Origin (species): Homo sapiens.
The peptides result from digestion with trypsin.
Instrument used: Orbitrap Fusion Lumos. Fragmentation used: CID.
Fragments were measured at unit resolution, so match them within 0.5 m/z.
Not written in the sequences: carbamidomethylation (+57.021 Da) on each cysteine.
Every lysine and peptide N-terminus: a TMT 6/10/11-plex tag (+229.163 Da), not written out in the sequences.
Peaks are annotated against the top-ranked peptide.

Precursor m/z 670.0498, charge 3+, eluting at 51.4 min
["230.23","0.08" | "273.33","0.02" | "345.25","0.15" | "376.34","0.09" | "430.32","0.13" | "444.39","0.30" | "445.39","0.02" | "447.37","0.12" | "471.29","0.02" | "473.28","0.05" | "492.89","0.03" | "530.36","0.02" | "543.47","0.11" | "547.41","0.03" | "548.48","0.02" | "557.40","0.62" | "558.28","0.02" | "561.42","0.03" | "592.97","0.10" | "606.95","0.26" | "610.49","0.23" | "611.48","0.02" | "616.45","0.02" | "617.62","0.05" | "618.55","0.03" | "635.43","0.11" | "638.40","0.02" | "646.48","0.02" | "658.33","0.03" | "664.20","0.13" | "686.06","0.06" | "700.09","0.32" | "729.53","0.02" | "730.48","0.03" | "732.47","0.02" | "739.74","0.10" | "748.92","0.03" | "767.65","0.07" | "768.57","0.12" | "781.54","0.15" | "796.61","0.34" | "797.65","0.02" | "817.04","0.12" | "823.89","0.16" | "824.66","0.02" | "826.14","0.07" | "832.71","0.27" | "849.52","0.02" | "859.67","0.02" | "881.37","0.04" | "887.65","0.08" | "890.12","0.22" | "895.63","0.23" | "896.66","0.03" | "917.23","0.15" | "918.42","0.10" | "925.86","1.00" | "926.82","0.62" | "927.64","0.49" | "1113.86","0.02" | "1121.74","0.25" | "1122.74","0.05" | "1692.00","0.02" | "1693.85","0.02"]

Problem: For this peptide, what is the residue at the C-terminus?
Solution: Lysine [K].

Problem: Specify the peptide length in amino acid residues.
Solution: Number of residues: 12.

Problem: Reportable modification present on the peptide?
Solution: None to report.

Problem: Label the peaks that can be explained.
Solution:
y1 +K	376.34
y2 +A	447.37
y3 +Y	610.49
y5 +GE	796.61
y6 +V	895.63
y8 +PE	1121.74
y8++	561.42
y10++ +GK	768.57
y11++ +Q	832.71
b1 +D	345.25
b2 +Q	473.28
b3 +G	530.36
b4 +K	887.65
b4++	444.39
b5++ +P	492.89
b6++ +E	557.40
b7++ +V	606.95
b8++ +G	635.43
b9++ +E	700.09
b10++ +Y	781.54
b11++ +A	817.04
y2-NH3	430.32
y11-H2O++ or y11-NH3++	823.89
prec-H2O+++	664.20
y3 iso1	611.48
y5 iso1	797.65
y6 iso1	896.66
y8 iso1	1122.74

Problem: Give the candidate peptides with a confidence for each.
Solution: DQGKPEVGEYAK, 0.99

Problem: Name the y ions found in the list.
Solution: y1, y2, y3, y5, y6, y8, y10 and y11.

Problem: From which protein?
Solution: Citron Rho-interacting kinase (CIT, O14578), residues 615 to 626.

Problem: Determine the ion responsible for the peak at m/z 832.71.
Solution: mz=832.71; ion=y11++; description=the last 11 residues (QGKPEVGEYAK), charge 2+

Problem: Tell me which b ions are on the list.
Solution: b1, b2, b3, b4, b5, b6, b7, b8, b9, b10 and b11.